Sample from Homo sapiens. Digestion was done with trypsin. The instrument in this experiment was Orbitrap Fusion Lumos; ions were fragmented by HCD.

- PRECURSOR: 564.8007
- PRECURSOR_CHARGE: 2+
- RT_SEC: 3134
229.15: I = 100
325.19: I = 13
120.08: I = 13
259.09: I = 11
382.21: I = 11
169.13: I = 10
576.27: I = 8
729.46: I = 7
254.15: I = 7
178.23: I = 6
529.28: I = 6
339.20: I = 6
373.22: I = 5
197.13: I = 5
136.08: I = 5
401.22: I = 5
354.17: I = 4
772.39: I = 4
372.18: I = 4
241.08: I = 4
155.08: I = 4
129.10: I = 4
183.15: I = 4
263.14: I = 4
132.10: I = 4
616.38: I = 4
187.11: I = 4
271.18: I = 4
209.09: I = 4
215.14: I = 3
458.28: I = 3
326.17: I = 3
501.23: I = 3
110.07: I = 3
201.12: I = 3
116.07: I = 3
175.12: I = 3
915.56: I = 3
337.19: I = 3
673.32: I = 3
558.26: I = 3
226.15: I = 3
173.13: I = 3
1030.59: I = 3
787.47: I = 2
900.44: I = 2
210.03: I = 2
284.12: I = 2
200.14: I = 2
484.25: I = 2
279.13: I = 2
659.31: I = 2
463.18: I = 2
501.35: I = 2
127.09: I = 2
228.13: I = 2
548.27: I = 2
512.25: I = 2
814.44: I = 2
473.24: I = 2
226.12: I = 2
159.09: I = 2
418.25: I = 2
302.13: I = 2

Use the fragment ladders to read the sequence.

Given a precursor m/z of 564.8007 and a charge of 2+, the neutral mass equals 1127.587 Da.

b ladder from the N-terminus, baseline proton = 1.007:
b2 259.09: +258.08 = possibly E + E
b3 372.18: +113.09 = L/I
b5 576.27: +204.09 = a mass that would fit F + G
b6 673.32: +97.05 = P
b7 772.39: +99.07 = V
b8 900.44: +128.05 = Q
Between the last b ion and the whole peptide (MH+ - H2O): 210.14 = a mass that would fit L/I + P

Result: (258.08 Da)L(204.09 Da)PVQ(210.14 Da), incomplete where a mass is shown. L = Leu or Ile.

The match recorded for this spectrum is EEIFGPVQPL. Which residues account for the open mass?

The gap of 258.08 is EE, calculated 258.085.
The gap of 204.09 is FG, calculated 204.090.
The gap of 210.14 is PL, calculated 210.137.
Total: 1127.586 Da calculated, 1127.587 Da from the precursor.

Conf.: 0.95
Lower-ranked matches: EEIFGPVQPI	0.05
Ion assignments for the first candidate: 120.08 imm(F); 127.09 internal GP-CO; 132.10 y1; 155.08 internal GP; 169.13 internal PV-CO; 197.13 internal PV; 200.14 internal VQ-CO; 226.12 internal QP; 228.13 internal VQ; 229.15 y2; 241.08 b2-H2O; 254.15 internal GPV; 259.09 b2; 325.19 internal PVQ; 339.20 y3-H2O; 354.17 b3-H2O; 372.18 b3; 382.21 internal GPVQ; 401.22 internal FGPV; 501.23 b4-H2O; 548.27 a5; 558.26 b5-H2O; 576.27 b5; 673.32 b6; 772.39 b7; 900.44 b8